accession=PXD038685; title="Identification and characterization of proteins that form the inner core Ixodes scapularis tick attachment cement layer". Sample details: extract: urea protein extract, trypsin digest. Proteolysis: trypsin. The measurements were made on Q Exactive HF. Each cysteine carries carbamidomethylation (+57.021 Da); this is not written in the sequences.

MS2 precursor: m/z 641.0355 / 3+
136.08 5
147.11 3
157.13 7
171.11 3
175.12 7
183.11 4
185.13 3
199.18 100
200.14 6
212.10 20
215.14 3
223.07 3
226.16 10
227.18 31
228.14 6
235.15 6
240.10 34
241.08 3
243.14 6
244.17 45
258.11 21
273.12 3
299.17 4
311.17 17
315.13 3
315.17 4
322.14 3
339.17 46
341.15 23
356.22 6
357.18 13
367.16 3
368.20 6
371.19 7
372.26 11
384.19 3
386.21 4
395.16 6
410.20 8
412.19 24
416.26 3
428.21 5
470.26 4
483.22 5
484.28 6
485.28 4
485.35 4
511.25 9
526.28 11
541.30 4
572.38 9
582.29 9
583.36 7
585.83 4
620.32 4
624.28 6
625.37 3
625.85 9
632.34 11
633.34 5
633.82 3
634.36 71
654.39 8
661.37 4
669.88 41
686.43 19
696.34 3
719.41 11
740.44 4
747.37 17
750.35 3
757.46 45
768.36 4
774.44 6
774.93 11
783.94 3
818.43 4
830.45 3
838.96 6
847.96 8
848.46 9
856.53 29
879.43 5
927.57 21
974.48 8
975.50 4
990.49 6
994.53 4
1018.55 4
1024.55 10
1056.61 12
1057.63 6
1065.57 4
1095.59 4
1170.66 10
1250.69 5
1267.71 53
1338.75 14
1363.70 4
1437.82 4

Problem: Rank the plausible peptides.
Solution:
* LIEQVAPNEAVANSLKPK	0.99

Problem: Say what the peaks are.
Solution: 199.18 a2, 634.36 y12^2+, 1267.71 y12, 339.17 internal EQV-18, 757.46 y7, 244.17 y2, 669.88 y13^2+, 240.10 internal EQ-18, 227.18 b2, 856.53 y8, 412.19 internal APNE, 341.15 internal PNE, 258.11 internal EQ, 927.57 y9, 212.10 internal PN, 686.43 y6, 1338.75 y13, 357.18 internal EQV, 1056.61 y10, 372.26 y3, 719.41 y14^2+, 774.93 y15-17^2+, 226.16 y2-18, 1170.66 y11, 848.46 b8-17, 582.29 internal PNEAVA, 572.38 y5, 511.25 internal PNEAV, 625.85 y12-17^2+, 654.39 b6, 847.96 y16^2+, 371.19 internal IEQ, 243.14 internal IE, 774.44 y15-18^2+, 356.22 b3, 200.14 internal QV-28, 484.28 b4, 838.96 y16-18^2+, 228.14 internal QV, 1250.69 y12-17, 470.26 internal IEQV, 386.21 internal ANSL, 299.17 internal QVA, 1437.82 y14, 661.37 y13-17^2+, 315.17 internal NSL, 485.35 y4, 585.83 y11^2+, 994.53 b9, 740.44 y7-17, 1065.57 b10, 215.14 internal IE-28, 147.11 y1, 315.13 internal NEA, 171.11 internal VA, 273.12 internal ANS

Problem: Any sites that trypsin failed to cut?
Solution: There are none.

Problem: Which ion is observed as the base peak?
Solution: The peak at m/z 199.18 comes from a2, that is, the first 2 residues (LI), charge 1+, minus CO.

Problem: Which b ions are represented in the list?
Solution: b2, b3, b4, b6, b9 and b10.